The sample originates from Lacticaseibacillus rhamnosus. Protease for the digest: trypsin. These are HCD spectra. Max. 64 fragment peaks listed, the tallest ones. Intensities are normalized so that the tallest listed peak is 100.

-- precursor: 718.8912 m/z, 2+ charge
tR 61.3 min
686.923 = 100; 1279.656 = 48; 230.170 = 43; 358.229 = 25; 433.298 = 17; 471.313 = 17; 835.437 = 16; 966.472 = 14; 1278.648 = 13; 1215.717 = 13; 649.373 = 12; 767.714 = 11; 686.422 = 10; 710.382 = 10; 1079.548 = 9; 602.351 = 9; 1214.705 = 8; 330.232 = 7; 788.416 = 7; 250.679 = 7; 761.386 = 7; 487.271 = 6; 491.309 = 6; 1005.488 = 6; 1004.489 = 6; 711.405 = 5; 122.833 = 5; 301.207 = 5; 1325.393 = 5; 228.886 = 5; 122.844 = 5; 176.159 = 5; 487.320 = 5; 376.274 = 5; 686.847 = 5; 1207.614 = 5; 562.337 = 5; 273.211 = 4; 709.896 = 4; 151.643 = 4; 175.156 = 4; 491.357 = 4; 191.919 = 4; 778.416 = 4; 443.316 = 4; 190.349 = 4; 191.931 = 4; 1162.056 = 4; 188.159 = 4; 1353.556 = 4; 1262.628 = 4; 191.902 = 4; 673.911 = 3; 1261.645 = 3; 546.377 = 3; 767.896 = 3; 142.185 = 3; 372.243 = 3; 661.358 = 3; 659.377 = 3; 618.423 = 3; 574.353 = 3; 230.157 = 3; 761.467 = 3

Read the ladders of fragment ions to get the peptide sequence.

The precursor has m/z 718.8912 and charge 2+, which gives a neutral mass of 1435.768 Da.

y ladder (C-terminus first), start = water + proton (19.018):
y1 376.274: +357.256 = K(+229.16)
y2 433.298: +57.024 = G
y3 562.337: +129.039 = E
y4 649.373: +87.036 = S
y5 778.416: +129.043 = E
y6 835.437: +57.021 = G
y7 966.472: +131.035 = M
y8 1079.548: +113.076 = L/I
From the last y ion up to MH+: 357.23 = Q with the terminal +229.16

The b series goes from the N-terminus, and its starting value is a proton (1.007):
b1 358.229: +357.222 = Q with the terminal +229.16
b2 471.313: +113.084 = L/I
b3 602.351: +131.038 = M
b4 659.377: +57.026 = G
b5 788.416: +129.039 = E
b7 1004.489: +216.073 = a gap consistent with D + T, or E + S
Gap from the last b ion to MH+ - H2O: 414.28 = a gap consistent with G + K(+229.16)

Sequence matched: (+229.16)-QLMGESEGK(+229.16) (theoretical mass 1435.775 Da). The masses do not tell L from I, so that choice is not read from the ladders.

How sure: 90%
Fragment assignments:
- 230.170: intact tag
- 330.232: a1
- 358.229: b1
- 376.274: y1
- 433.298: y2
- 443.316: a2
- 471.313: b2
- 562.337: y3
- 574.353: a3
- 602.351: b3
- 649.373: y4
- 659.377: b4
- 709.896: precursor-H2O^2
- 710.382: precursor-NH3^2
- 761.386: y5-NH3
- 778.416: y5
- 788.416: b5
- 835.437: y6
- 966.472: y7
- 1004.489: b7
- 1005.488: b7 isotope
- 1079.548: y8